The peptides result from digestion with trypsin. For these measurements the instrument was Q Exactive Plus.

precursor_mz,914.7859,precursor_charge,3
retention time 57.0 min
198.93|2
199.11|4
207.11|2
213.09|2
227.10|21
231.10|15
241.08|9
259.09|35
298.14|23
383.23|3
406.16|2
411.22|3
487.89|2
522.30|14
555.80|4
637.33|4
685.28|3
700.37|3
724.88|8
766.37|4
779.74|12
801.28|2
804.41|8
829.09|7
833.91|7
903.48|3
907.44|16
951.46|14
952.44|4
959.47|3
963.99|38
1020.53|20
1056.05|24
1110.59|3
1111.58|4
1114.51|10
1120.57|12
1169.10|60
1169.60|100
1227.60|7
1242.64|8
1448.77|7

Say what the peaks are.
522.30  y4
637.33  y5 +D
766.37  y6 +E
951.46  y8 +GQ
1114.51  y9 +Y
1227.60  y10 +I
833.91  y14 2+
907.44  y15 2+ +F
963.99  y16 2+ +I
1020.53  y17 2+ +I
1056.05  y18 2+ +A
1120.57  y19 2+ +E
1169.10  y20 2+ +P
779.74  y20 3+
1242.64  y21 2+ +F
259.09  b2 +EE
406.16  b3 +F
241.08  b2-H2O
685.28  b6-H2O
231.10  a2
199.11  internal PE-CO
227.10  internal PE
298.14  internal PEA
411.22  internal PEAI
1169.60  y20 2+ 13C

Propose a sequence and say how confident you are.
EEFPEAIIFRPADIYGQEDSFLR
Confidence: 99%
Lower-ranked matches: -